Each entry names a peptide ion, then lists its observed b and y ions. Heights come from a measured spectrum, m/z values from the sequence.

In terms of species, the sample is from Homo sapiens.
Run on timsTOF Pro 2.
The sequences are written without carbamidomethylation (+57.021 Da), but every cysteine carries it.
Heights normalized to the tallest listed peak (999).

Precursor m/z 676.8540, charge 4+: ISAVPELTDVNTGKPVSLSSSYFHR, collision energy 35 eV
(272.160,350) = b3;
(371.229,409) = b4;
(442.206,515) = y7²⁺;
(459.246,484) = y3;
(542.265,378) = y9²⁺;
(597.324,460) = b6;
(622.310,155) = y4;
(640.325,666) = y11²⁺;
(709.342,951) = y5;
(732.883,601) = y13²⁺;
(796.374,378) = y6;
(811.456,532) = b8;
(840.429,450) = y15²⁺;
(883.406,999) = y7;
(889.963,354) = y16²⁺;
(947.476,457) = y17²⁺;
(996.490,268) = y8;
(998.000,460) = y18²⁺;
(998.534,508) = b20²⁺;
(1083.522,130) = y9;
(1119.063,299) = y20²⁺;
(1182.590,168) = y10;
(1252.643,302) = y23²⁺;
(1279.643,230) = y11

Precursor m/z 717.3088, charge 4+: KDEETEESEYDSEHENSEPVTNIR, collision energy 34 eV
(502.214,480) = b4;
(503.294,999) = y4;
(602.362,372) = y5;
(603.262,334) = b5;
(699.415,985) = y6;
(732.305,508) = b6;
(813.871,473) = y14²⁺;
(861.347,630) = b7;
(959.924,195) = y16²⁺;
(976.369,251) = b16²⁺;
(1019.885,446) = b17²⁺;
(1077.422,90) = b9;
(1084.406,366) = b18²⁺

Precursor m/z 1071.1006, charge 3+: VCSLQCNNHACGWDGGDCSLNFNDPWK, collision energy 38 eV
(430.245,999) = y3;
(460.222,650) = b4;
(545.272,973) = y4;
(659.315,682) = y5;
(806.383,597) = y6;
(851.830,560) = b14²⁺;
(1033.510,444) = y8;
(1175.474,782) = y20²⁺;
(1184.494,608) = b10;
(1280.573,634) = y10;
(1391.529,518) = b24²⁺;
(1433.082,565) = y24²⁺

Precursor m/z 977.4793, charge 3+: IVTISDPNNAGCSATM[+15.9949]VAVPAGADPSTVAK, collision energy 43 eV
(418.266,691) = y4;
(507.267,287) = y11²⁺;
(514.324,896) = b5;
(602.351,830) = y6;
(629.350,727) = b6;
(717.378,999) = y7;
(788.415,720) = y8;
(845.436,419) = y9;
(954.489,639) = b9;
(1013.526,779) = y11;
(1025.526,911) = b10;
(1112.595,573) = y12;
(1183.632,646) = y13;
(1400.647,793) = b14

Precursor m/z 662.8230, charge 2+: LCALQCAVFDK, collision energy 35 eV
(274.122,339) = b2;
(345.159,999) = b3;
(409.208,336) = y3;
(508.277,223) = y4;
(579.314,359) = y5;
(739.344,327) = y6;
(817.370,249) = b7;
(867.403,443) = y7;
(916.438,243) = b8;
(980.487,284) = y8;
(1051.524,521) = y9;
(1063.506,281) = b9

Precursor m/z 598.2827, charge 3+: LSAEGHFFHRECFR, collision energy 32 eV
(201.123,333) = b2;
(272.160,610) = b3;
(595.283,456) = b6;
(761.344,429) = y11²⁺;
(796.862,999) = y12²⁺;
(904.421,397) = y6;
(1026.479,328) = b9